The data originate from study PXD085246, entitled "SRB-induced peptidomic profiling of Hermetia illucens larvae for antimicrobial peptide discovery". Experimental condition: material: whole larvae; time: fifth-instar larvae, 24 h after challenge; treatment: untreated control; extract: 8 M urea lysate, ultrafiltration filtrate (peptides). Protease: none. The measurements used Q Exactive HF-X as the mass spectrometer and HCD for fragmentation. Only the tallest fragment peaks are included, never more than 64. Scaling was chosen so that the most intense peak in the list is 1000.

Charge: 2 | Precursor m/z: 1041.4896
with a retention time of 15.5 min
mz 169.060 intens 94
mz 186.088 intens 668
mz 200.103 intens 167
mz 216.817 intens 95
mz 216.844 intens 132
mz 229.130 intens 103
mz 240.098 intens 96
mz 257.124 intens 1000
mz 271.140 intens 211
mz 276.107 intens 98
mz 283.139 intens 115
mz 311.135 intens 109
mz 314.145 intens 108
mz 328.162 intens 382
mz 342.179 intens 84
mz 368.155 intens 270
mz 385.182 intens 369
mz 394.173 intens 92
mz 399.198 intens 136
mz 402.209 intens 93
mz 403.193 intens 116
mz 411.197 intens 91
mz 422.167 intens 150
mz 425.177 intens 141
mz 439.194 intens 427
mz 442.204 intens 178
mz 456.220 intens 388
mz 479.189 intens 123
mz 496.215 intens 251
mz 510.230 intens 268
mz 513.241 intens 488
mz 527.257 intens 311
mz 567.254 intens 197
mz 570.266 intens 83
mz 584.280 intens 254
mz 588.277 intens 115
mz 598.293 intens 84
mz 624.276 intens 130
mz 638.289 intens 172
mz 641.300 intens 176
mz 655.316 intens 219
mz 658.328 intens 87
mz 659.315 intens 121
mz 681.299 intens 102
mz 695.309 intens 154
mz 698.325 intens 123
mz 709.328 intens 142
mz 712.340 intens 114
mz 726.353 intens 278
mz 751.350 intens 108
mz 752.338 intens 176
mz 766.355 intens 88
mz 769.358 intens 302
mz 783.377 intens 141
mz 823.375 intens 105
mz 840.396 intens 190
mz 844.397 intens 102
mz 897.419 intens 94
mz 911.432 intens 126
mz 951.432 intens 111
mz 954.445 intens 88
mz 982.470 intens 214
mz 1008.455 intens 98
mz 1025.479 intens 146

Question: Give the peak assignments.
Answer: y5 = 403.19 | y7 = 588.28 | y8 = 659.32 | y10 = 844.40 | b2 = 186.09 | b3 = 257.12 | b4 = 385.18 | b5 = 456.22 | b6 = 527.26 | b7 = 655.32 | b8 = 726.35 | b9 = 783.38 | b10 = 911.43 | b11 = 982.47 | y4-H2O = 314.15 | b2-NH3 = 169.06 | b3-NH3 = 240.10 | b4-NH3 = 368.16 | b5-NH3 = 439.19 | b6-NH3 = 510.23 | b7-NH3 = 638.29 | b8-NH3 = 709.33 | b9-NH3 = 766.36 | a3 = 229.13 | AQ internal = 200.10 | AAQ internal = 271.14 | AQAG internal = 328.16 | AAQA internal = 342.18 | QAAQ internal = 399.20

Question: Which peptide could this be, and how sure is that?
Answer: NAAQAAQAGQAGQAGQAGQAGQAG [high]

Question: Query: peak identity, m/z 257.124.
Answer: What appears at m/z 257.124 is b3, namely the first 3 residues (NAA), charge 1+.